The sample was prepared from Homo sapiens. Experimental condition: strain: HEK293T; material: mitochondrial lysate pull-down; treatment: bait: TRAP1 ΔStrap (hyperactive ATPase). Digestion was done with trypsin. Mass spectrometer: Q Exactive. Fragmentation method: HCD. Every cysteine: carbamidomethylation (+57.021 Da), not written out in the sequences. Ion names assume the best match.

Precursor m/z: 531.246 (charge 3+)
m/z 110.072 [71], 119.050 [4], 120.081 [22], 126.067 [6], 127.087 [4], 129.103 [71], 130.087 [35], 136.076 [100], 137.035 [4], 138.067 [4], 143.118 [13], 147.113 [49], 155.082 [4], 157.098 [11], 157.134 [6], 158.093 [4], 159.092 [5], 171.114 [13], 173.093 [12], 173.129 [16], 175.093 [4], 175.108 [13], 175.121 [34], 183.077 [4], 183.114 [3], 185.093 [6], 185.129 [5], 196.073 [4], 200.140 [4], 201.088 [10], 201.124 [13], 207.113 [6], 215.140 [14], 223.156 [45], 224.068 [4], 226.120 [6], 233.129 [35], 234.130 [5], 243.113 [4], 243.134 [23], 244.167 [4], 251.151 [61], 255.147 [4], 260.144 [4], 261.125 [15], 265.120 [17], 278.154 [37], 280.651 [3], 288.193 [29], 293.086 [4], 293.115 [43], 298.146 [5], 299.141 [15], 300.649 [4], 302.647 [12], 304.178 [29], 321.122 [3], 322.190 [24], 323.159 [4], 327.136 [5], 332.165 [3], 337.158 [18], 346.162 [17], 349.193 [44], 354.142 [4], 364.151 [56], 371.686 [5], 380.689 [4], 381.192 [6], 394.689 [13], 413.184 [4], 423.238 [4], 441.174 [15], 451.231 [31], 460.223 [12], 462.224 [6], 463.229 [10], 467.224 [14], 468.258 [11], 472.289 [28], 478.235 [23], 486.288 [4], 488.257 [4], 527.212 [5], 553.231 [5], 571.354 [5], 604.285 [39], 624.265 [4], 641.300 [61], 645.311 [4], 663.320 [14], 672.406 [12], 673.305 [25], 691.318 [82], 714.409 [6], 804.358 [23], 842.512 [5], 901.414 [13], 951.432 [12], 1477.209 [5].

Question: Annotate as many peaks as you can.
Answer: 147.11 [y1]; 278.15 [y2]; 349.19 [y3]; 478.24 [y4]; 641.30 [y5]; 804.36 [y6]; 901.41 [y7]; 251.15 [b2]; 322.19 [b3]; 451.23 [b4]; 226.12 [b4++]; 604.29 [b5]; 302.65 [b5++]; 691.32 [b6]; 346.16 [b6++]; 394.69 [b7++]; 951.43 [b8]; 129.10 [y1-H2O]; 130.09 [y1-NH3]; 260.14 [y2-H2O]; 261.13 [y2-NH3]; 332.17 [y3-NH3]; 460.22 [y4-H2O]; 304.18 [b3-H2O]; 673.31 [b6-H2O]; 337.16 [b6-H2O++]; 223.16 [a2]; 423.24 [a4]; 663.32 [a6]; 157.10 [internal SP-CO]; 157.13 [internal LA-CO]; 173.09 [internal AE-CO]; 183.08 [internal AE-H2O]; 185.09 [internal SP]; 185.13 [internal LA]; 201.09 [internal AE]; 265.12 [internal YE-CO]; 293.12 [internal YE]; 299.14 [internal YY-CO]; 327.14 [internal YY]; 354.14 [internal AEH(+15.99)]; 364.15 [internal YEA]; 441.17 [internal AEH(+15.99)S]; 467.22 [internal LAEH(+15.99)]; 527.21 [internal YYEA]; 553.23 [internal PYYE]; 624.27 [internal PYYEA]; 110.07 [imm(H)]; 136.08 [imm(Y)]

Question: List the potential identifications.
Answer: HLAEH(+15.99)SPYYEAMK
Reliability: very likely
Lower-ranked matches: none in contention

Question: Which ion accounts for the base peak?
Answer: The peak at m/z 136.076 is the ion imm(Y), which here means the immonium ion of tyrosine.